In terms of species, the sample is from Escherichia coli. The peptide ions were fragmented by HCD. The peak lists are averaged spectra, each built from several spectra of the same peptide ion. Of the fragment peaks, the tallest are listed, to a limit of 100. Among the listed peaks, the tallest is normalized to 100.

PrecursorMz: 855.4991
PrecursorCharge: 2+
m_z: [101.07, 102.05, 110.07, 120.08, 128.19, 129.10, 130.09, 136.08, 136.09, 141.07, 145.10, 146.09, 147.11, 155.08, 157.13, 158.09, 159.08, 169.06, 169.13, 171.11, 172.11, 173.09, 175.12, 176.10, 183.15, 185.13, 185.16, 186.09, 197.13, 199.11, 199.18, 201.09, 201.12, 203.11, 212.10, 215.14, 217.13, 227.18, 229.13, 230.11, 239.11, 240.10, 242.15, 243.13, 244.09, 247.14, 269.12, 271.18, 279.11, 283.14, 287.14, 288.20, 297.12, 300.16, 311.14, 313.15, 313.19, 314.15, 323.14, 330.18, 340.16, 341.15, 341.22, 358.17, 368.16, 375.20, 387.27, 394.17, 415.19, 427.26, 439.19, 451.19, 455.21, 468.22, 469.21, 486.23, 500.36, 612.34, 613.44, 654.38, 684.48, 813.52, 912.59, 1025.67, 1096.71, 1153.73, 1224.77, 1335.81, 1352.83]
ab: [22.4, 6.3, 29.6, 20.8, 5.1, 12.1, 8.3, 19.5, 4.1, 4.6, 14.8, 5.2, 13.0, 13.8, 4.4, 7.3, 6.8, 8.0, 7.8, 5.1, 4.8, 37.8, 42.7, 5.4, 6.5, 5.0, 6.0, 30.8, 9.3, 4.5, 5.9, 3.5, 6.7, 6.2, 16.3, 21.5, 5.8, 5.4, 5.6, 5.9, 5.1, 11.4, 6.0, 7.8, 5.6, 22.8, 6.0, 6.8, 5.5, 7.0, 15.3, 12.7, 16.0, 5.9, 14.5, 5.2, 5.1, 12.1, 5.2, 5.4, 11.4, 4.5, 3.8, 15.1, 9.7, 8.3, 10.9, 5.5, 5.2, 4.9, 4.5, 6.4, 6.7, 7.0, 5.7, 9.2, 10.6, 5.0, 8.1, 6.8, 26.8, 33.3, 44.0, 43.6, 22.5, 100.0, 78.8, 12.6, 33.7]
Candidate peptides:
  ATGQQAGALVEALLVLR, very high
PTMs: none
Formula: C75H132N22O23
Matched intensity: 68%
Bonds covered: 15 of 16
Organism: Escherichia coli
Residues the ladder does not order: A1-T2
What each peak is: 101.07 (imm Q); 102.05 (imm E); 141.07 (internal-TG-H2O); 145.10 (a2); 155.08 (b2-H2O); 157.13 (internal-AL-CO); 158.09 (y1-NH3); 159.08 (internal-TG); 173.09 (b2); 175.12 (y1); 185.13 (internal-AL); 186.09 (internal-GQ); 199.18 (internal-LL-CO); 201.09 (internal-EA); 212.10 (b3-H2O); 227.18 (internal-LL); 230.11 (b3); 242.15 (internal-GAL); 269.12 (internal-TGQ-H2O); 271.18 (y2-NH3); 287.14 (internal-TGQ); 288.20 (y2); 300.16 (internal-VEA); 313.19 (internal-AGAL); 314.15 (internal-GQQ); 330.18 (a4); 340.16 (b4-H2O); 341.15 (b4-NH3); 341.22 (internal-GALV); 358.17 (b4); 387.27 (y3); 415.19 (internal-TGQQ); 427.26 (internal-EALL); 468.22 (b5-H2O); 469.21 (b5-NH3); 486.23 (b5); 500.36 (y4); 613.44 (y5); 684.48 (y6); 813.52 (y7); 912.59 (y8); 1025.67 (y9); 1096.71 (y10); 1153.73 (y11); 1224.77 (y12); 1335.81 (y13-NH3); 1352.83 (y13)